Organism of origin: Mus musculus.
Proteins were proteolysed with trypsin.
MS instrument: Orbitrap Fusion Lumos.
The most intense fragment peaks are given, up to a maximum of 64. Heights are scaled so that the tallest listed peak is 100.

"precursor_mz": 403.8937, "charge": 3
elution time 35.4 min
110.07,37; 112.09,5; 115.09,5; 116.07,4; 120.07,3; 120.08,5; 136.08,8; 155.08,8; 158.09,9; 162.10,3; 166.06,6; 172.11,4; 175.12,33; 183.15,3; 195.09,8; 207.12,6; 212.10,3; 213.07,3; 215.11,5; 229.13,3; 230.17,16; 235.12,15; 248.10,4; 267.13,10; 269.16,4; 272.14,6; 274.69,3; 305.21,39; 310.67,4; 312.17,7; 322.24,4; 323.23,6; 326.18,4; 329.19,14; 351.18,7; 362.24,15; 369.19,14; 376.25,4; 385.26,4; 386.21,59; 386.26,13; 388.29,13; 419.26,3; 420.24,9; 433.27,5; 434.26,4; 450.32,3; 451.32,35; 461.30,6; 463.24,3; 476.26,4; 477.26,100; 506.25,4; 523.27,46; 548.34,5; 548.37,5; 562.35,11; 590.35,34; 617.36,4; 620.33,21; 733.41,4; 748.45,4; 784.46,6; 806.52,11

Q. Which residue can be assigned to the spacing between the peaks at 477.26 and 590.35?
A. Peak-to-peak difference 113.09; matches leucine or isoleucine (L/I), residue mass 113.08.

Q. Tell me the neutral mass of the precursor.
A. Subtract 1.00728 from the m/z and multiply the result by 3: 1208.659 Da.

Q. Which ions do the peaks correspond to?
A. y1+ 175.12; y3+ 329.19; y4+ 386.21; y5+ 523.27; y6+ 620.33; y6++ 310.67; y7+ 733.41; b1+ 362.24; b2+ 477.26; b3+ 590.35; y1-NH3+ 158.09; y2-NH3+ 215.11; y3-NH3+ 312.17; y4-NH3+ 369.19; y5-NH3+ 506.25; a3+ 562.35; internal GP 155.08; internal HG 195.09; internal PH-CO 207.12; internal GPG 212.10; internal PH 235.12; immonium H 110.07; immonium R-NH3 112.09; cleaved tag 305.21

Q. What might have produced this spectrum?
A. [+304.2071]-GDLPHGPGR
Probability correct: 99%
Could also be: n/a

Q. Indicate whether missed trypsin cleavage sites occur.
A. No, none.

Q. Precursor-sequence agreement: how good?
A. +0.5 ppm, based on a calculated m/z of 403.8935.

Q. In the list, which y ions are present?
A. y1, y3, y4, y5, y6 and y7.

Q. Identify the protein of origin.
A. Growth arrest-specific protein 1 (Gas1, Q01721), residues 300 to 308.